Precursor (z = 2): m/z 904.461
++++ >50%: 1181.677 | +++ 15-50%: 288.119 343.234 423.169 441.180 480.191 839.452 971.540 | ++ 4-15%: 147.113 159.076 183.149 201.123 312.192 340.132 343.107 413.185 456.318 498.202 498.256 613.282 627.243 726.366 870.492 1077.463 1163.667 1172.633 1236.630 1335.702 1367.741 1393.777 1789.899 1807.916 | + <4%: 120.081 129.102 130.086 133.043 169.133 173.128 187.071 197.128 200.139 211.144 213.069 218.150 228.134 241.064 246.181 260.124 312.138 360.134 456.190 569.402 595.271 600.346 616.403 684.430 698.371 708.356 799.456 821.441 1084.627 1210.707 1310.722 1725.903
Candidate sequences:
1) C[Pyro-carbamidomethyl]PVTGEPLTADDIIPVK, 0.75
Marked peaks: 147.113 (y1+) | 246.181 (y2+) | 343.234 (y3+) | 456.318 (y4+) | 569.402 (y5+) | 684.430 (y6+) | 799.456 (y7+) | 870.492 (y8+) | 971.540 (y9+) | 1084.627 (y10+) | 1181.677 (y11+) | 1310.722 (y12+) | 1367.741 (y13+) | 241.064 (b2+) | 340.132 (b3+) | 441.180 (b4+) | 498.202 (b5+) | 627.243 (b6+) | 129.102 (y1-H2O+) | 130.086 (y1-NH3+) | 1163.667 (y11-H2O+) | 423.169 (b4-H2O+) | 480.191 (b5-H2O+) | 213.069 (a2+) | 312.138 (a3+) | 413.185 (a4+) | 1807.916 (p+) | 159.076 (internal-TG) | 169.133 (internal-PV-CO) | 173.128 (internal-VT-CO) | 183.149 (internal-PL-CO) | 187.071 (internal-GE) | 197.128 (internal-PV) | 201.123 (internal-VT) | 211.144 (internal-PL) | 288.119 (internal-TGE) | 312.192 (internal-PLT) | 498.256 (internal-PLTAD) | 613.282 (internal-PLTADD)

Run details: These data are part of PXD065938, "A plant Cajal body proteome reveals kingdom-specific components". The sample was sourced from Nicotiana benthamiana. Experimental condition: material: leaf nuclear fractions and isolated Cajal bodies; extract: fluorescence-activated sorted nuclei and particles, crosslink reversed; method: label-free, Orbitrap Exploris 480, top20 HCD; pooled peak list. Digested with trypsin. The peak lists were processed by MaxQuant, which moves fragments of known charge to their 1+ m/z.